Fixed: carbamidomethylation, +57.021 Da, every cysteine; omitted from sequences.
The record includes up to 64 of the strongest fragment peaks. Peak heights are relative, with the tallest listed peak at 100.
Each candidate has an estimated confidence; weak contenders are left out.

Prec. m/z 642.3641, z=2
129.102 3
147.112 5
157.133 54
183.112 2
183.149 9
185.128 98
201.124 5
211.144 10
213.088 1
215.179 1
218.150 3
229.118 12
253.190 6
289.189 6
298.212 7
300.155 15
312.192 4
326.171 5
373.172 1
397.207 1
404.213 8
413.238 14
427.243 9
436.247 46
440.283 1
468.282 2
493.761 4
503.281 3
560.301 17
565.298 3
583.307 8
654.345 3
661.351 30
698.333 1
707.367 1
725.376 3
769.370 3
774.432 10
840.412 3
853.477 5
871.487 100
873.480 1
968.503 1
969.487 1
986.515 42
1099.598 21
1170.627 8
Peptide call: IAIDPLTGVDAAK
Match confidence: 99%
Competing matches: none
Formula: C57H98N14O19; Precursor mass error: +0.3 ppm; Backbone bonds with an ion: 12 of 12; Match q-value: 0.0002; Species: Frankia alni; Neutral mass: 1282.714 Da
Peak identities: y1-H2O at 129.102; y1 at 147.112; a2 at 157.133; PL-CO internal at 183.149; b2 at 185.128; y2-NH3 at 201.124; PL internal at 211.144; DP internal at 213.088; y2 at 218.150; ID internal at 229.118; y3 at 289.189; b3 at 298.212; AID internal at 300.155; PLT internal at 312.192; IDP internal at 326.171; TGVD internal at 373.172; AIDP internal at 397.207; y4 at 404.213; b4 at 413.238; y9-H2O++ at 427.243; y9++ at 436.247; PLTGV internal at 468.282; y10++ at 493.761; y5 at 503.281; y6 at 560.301; PLTGVD internal at 583.307; y7 at 661.351; y8 at 774.432; y9-H2O at 853.477; y9 at 871.487; y10-H2O at 968.503; y10-NH3 at 969.487; y10 at 986.515; y11 at 1099.598; y12 at 1170.627

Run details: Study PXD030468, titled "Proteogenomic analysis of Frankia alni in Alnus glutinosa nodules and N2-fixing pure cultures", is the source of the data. The sample under study is from Frankia alni. Recorded for this sample: strain: ACN14a. Cleavage enzyme: trypsin. The peptides were measured on Q Exactive HF.